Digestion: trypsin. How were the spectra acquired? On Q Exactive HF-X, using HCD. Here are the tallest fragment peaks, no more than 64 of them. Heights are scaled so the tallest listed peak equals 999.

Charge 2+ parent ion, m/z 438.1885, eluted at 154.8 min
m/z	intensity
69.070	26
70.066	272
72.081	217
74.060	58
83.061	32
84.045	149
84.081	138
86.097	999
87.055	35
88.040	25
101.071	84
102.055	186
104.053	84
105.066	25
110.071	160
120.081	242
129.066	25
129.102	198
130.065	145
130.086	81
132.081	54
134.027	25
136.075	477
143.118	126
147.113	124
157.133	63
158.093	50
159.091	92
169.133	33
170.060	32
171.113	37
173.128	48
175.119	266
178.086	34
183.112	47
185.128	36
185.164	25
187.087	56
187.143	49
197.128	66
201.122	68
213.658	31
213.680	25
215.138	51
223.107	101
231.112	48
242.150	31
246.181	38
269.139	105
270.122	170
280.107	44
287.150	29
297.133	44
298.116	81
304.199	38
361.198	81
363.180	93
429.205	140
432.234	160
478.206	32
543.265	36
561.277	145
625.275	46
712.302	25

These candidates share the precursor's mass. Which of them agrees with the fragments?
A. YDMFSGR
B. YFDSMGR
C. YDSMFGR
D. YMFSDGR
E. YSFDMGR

YSFDMGR, option E. How many b and y ions does each candidate match? 2 for A, 3 for B, 2 for C, 2 for D and 5 for E.

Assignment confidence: high
Peak assignments:
m/z 175.119: y1
m/z 363.180: y3
m/z 478.206: y4
m/z 625.275: y5
m/z 712.302: y6
m/z 158.093: y1-NH3
m/z 223.107: a2
m/z 88.040: imm D
m/z 104.053: imm M
m/z 120.081: imm F
m/z 136.075: imm Y